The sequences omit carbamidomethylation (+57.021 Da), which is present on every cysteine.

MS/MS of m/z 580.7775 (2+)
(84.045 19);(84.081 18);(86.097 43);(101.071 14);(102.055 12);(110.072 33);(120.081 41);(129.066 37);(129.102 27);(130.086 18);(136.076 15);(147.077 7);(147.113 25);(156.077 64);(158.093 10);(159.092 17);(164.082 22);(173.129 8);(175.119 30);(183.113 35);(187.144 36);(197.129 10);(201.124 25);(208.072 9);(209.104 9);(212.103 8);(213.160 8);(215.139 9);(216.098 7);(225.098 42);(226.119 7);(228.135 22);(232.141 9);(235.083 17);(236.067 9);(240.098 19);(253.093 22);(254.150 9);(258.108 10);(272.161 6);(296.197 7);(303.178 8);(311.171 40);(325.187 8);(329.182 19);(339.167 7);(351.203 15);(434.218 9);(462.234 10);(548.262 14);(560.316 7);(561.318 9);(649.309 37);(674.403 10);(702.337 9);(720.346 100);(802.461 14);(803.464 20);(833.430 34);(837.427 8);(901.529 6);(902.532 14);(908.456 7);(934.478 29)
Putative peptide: N[Deamidated]HATAWQGFK - 60%; else something else - 40%
Observed mass: 1159.540 Da
Peak assignments: 84.045 = immonium Q-NH3; 84.081 = immonium K-NH3; 101.071 = immonium Q; 110.072 = immonium H; 120.081 = immonium F; 129.102 = y1-H2O; 130.086 = y1-NH3; 147.113 = y1; 159.092 = immonium W; 225.098 = a2; 235.083 = b2-H2O; 236.067 = b2-NH3; 240.098 = b5-NH3++; 253.093 = b2; 351.203 = y3; 462.234 = y4-NH3; 837.427 = y7; 908.456 = y8

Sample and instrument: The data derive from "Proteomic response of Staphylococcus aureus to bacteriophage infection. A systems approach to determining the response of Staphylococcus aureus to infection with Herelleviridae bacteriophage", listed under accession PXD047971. organism=Staphylococcus aureus. The study asks how a phage-resistant clinical Staphylococcus aureus strain of sequence type 239 responds to infection with a Herelleviridae phage. Exponential cultures were either infected with phage vB_SauM-515A1 at MOI 10 or left uninfected for 30 min, in three biological replicates, and analysed by proteomics alongside transcriptomics. Enzyme used for proteolysis: trypsin. Mass spectrometer: Q Exactive HF.